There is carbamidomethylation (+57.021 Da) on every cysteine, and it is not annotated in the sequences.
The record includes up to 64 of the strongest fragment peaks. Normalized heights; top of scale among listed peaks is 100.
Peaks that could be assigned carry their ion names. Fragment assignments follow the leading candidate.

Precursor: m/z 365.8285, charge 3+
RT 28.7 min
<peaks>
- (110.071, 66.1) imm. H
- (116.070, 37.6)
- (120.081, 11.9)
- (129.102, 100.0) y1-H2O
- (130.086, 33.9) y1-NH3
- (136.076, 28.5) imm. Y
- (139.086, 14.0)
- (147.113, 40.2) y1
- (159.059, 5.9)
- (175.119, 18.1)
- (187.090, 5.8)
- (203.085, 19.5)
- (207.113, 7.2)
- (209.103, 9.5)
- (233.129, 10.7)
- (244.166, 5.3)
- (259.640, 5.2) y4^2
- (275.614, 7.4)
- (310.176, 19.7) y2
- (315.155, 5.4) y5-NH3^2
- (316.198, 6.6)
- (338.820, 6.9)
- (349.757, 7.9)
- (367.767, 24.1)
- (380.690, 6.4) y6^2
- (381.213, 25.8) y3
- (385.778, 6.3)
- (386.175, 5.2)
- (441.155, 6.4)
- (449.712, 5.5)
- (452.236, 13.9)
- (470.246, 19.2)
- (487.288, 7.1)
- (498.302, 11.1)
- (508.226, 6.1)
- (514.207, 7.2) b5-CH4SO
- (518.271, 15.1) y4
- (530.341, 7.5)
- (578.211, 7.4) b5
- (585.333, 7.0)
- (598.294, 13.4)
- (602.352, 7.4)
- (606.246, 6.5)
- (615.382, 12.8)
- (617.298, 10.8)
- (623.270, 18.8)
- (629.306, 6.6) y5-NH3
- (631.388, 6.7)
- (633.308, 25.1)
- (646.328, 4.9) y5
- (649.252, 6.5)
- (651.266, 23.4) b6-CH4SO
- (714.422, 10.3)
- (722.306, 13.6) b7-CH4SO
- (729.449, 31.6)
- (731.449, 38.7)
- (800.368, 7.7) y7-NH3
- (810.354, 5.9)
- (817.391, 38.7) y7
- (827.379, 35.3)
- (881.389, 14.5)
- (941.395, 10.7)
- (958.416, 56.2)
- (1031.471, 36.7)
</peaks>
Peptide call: M(+15.99)MGNQHAYK
Posterior probability: 0.55
Next best: MM(+15.99)GNQHAYK (0.40)
These differ only in where the modification sits.
Neutral mass: 1094.464 Da

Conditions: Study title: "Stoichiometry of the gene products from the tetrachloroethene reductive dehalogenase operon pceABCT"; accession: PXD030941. The peptides result from digestion with trypsin. The instrument used was Orbitrap Exploris 480.